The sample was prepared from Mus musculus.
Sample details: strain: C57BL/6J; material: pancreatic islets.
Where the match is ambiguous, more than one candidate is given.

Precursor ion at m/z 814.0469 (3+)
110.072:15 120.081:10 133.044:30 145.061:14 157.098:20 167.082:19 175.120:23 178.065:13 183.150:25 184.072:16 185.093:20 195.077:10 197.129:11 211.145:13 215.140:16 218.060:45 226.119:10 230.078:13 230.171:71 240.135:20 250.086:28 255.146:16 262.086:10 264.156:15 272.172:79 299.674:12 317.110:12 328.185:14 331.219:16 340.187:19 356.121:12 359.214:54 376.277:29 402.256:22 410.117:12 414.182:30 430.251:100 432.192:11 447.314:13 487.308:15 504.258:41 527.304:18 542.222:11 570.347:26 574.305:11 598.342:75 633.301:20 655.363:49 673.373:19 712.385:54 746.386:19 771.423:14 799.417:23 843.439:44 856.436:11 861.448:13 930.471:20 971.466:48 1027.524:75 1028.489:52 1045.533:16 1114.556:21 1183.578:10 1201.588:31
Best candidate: (tmt)-EAPAGGSGDGLSSPSPLEYS(ph)PR (very strong, 99%)
Modifications: a TMT 6/10/11-plex tag on the N-terminus and phosphorylation on S20
Matched intensity: 73%
Protein: Rootletin (Crocc, Q8CJ40)
Residues: 1457-1478
Organism: Mus musculus
Observed mass: 2439.119 Da
Residues the ladder does not order: L11-S20
Peak annotations:
175.120 → y1
272.172 → y2
359.214 → b1
430.251 → b2
527.304 → b3
598.342 → b4
655.363 → b5
712.385 → b6
799.417 → b7
856.436 → b8
971.466 → b9
1028.489 → b10
255.146 → y2-NH3
504.258 → y4-H3PO4
633.301 → y5-H3PO4
746.386 → y6-H3PO4
843.439 → y7-H3PO4
930.471 → y8-H3PO4
1027.524 → y9-H3PO4
1114.556 → y10-H3PO4
1201.588 → y11-H3PO4
331.219 → a1
402.256 → a2
570.347 → a4
771.423 → a7
145.061 → int(GS)
157.098 → int(SP-CO)
167.082 → int(SP-H2O)
183.150 → int(PL-CO)
185.093 → int(SP)
211.145 → int(PL)
226.119 → int(PAG)
230.078 → int(GDG)
240.135 → int(APA)
317.110 → int(GSGD)
340.187 → int(PLE)
230.171 → intact tag